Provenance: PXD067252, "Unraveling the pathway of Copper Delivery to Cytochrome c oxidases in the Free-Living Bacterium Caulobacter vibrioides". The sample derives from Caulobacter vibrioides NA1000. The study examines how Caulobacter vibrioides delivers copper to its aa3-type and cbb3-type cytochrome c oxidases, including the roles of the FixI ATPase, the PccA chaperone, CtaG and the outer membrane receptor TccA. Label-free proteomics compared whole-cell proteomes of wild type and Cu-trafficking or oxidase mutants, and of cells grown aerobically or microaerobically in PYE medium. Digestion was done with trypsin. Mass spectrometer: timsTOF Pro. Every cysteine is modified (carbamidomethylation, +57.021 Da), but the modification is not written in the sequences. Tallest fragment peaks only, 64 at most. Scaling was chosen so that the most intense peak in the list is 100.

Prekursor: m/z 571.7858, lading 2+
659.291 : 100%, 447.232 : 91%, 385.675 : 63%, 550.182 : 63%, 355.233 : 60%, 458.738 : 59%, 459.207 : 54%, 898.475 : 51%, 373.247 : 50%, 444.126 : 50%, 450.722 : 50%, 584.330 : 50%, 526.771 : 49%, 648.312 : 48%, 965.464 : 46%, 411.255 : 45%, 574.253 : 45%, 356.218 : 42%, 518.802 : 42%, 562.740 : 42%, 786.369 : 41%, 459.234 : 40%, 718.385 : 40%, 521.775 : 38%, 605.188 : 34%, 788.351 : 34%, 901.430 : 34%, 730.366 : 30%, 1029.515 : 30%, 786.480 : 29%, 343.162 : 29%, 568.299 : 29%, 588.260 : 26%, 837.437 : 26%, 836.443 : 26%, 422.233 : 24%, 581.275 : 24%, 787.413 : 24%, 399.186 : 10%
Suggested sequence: LELQAEHM(+15.99)R (99%)
Modifications: oxidation on M8; Chemical formula: C47H79N15O16S; Error: +1.8 ppm; Matched intensity: 18%; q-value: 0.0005; Organism: Caulobacter vibrioides; Measured neutral mass: 1141.557 Da; Stretches of unproven order: L1-E2, H7-R9
Fragment ions:
  356.22 b3
  450.72 y7++
  459.21 y3
  588.26 y4
  659.29 y5
  836.44 y7-CH4SO